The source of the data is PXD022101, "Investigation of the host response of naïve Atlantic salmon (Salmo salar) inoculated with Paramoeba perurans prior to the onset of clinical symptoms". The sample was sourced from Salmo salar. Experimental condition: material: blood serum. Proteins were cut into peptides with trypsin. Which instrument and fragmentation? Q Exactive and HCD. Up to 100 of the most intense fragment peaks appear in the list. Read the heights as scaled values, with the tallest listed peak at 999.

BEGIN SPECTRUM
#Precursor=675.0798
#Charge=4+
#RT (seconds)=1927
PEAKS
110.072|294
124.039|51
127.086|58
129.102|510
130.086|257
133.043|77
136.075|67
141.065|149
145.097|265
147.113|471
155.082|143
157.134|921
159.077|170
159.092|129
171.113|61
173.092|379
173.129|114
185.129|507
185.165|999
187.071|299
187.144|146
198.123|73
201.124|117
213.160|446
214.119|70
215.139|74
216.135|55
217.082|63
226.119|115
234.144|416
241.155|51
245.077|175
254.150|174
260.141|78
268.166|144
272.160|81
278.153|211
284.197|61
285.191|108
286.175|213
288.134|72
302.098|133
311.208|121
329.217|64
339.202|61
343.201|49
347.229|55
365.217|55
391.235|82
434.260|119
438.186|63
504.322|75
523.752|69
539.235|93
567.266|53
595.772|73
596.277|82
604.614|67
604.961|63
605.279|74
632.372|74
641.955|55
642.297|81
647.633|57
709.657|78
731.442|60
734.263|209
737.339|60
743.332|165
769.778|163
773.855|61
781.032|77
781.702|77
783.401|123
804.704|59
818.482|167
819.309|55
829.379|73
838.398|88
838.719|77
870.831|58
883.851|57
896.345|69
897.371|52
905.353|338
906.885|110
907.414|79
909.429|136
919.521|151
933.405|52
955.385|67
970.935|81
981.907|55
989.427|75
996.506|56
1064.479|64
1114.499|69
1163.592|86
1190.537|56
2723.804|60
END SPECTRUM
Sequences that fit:
1. LATALTWEHQNIEGSHDC(+57.02)TVSLSK - 99%
Molecular formula: C115H181N33O40S | Monoisotopic mass: 2696.2864 Da | Intensity explained: 40% | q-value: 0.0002 | Protein match: Apolipoprotein B-100 (apoba, A0A1S3SQ44) | Organism: Salmo salar | Neutral mass: 2696.290 Da
Fragment annotation:
| m/z | ion |
|---|---|
| 110.072 | imm H |
| 129.102 | y1-H2O |
| 130.086 | y1-NH3 |
| 133.043 | imm C(cam) |
| 147.113 | y1 |
| 157.134 | a2 |
| 159.092 | imm W |
| 185.129 | b2 |
| 216.135 | y2-H2O |
| 234.144 | y2 |
| 268.166 | b3-H2O |
| 286.175 | b3 |
| 329.217 | y3-H2O |
| 339.202 | b4-H2O |
| 347.229 | y3 |
| 434.260 | y4 |
| 523.752 | y9²⁺ |
| 567.266 | y10²⁺ |
| 595.772 | y11²⁺ |
| 596.277 | y11²⁺ 13C |
| 604.614 | y16³⁺ |
| 647.633 | y17³⁺ |
| 709.657 | y18³⁺ |
| 743.332 | y19³⁺ |
| 773.855 | y14²⁺ |
| 781.032 | y20³⁺ |
| 804.704 | y21³⁺ |
| 829.379 | y15-NH3²⁺ |
| 838.398 | y22³⁺ |
| 909.429 | y8 |
| 970.935 | y17²⁺ |
| 1114.499 | y19²⁺ |
| 1190.537 | y11 |